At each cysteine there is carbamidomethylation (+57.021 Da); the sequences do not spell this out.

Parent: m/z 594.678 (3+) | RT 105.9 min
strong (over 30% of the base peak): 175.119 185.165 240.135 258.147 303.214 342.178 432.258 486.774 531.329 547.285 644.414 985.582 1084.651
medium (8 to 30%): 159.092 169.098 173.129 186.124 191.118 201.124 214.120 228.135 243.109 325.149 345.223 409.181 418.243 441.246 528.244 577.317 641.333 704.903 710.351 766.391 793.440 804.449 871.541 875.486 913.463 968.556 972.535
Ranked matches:
- GSIVQNVVNNLIIDKR, near certain, 99%
Molecular formula: C77H136N24O24; Calculated mass: 1781.0159 Da; Share of listed intensity explained: 63%; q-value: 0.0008; Precursor neutral mass: 1781.012 Da; Stretches of unproven order: G1-I3, V4-V7, N10-L11
Fragment ions: SI-28 internal at 173.129, y1 at 175.119, NV-28 internal at 186.124, SI internal at 201.124, NV internal at 214.120, VQ internal at 228.135, b3-18 at 240.135, QN internal at 243.109, b3 at 258.147, y2 at 303.214, VQN internal at 342.178, y3 at 418.243, VQNV internal at 441.246, y4 at 531.329, y5 at 644.414, y12-17(2+) at 704.903, y7 at 871.541, y8-17 at 968.556, y8 at 985.582, y9 at 1084.651

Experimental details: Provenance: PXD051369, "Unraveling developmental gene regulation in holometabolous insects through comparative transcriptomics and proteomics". The sample originates from Bombyx mori. Developmental time course of the silkworm Bombyx mori covering egg, larval, pupal and adult stages, profiled by paired proteomics and 3' RNA-seq from the same whole-animal samples. Five pooled replicates per timepoint were measured by label-free single-shot proteomics to characterise stage-specific protein dynamics and compare them with transcripts and with Drosophila melanogaster. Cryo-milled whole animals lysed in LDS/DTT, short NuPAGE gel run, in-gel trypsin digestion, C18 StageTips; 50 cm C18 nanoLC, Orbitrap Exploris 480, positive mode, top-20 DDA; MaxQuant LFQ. Sample conditions: material: whole animal; time: egg, freshly laid (white); stage: egg. Proteins were digested with trypsin. Note that the data were acquired on Orbitrap Exploris 480 with HCD fragmentation.